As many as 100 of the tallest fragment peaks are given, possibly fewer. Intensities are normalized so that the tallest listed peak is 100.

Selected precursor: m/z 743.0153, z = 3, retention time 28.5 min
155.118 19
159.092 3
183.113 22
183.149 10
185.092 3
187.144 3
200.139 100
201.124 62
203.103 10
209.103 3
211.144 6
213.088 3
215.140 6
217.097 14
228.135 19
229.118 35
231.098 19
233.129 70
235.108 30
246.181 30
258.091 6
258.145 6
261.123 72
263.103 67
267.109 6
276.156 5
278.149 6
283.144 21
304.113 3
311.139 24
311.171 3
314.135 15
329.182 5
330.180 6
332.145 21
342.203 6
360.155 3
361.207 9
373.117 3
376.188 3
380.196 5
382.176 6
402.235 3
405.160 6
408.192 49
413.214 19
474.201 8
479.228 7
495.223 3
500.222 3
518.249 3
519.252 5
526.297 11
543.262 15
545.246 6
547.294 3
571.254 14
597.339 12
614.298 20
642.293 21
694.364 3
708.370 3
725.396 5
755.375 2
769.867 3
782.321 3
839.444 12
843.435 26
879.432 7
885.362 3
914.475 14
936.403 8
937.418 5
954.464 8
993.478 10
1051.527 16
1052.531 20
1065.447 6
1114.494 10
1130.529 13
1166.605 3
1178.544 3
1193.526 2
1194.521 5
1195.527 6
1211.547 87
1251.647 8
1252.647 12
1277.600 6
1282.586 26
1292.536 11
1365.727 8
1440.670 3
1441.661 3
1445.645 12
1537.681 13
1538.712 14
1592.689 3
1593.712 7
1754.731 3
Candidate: NITETMPYFHNGQFWDVK, 99%
PTMs: none; Molecular formula: C103H143N25O29S; Monoisotopic mass: 2226.0204 Da; Error: +1.6 ppm; Explained intensity: 16%; Neutral mass: 2226.024 Da
Fragment ions: y(2) (246.181) | y(3) (361.207) | y(4) (547.294) | y(5) (694.364) | y(7) (879.432) | y(8) (993.478) | y(9) (1130.529) | y(10) (1277.600) | y(11) (1440.670) | b(2) (228.135) | b(3) (329.182) | b(3)-H2O (311.171) | a(2) (200.139) | immonium W (159.092) | y(11) iso1 (1441.661)

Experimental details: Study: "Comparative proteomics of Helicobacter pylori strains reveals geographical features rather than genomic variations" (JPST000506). The sample: organism: Helicobacter pylori. The proteins were cleaved with trypsin.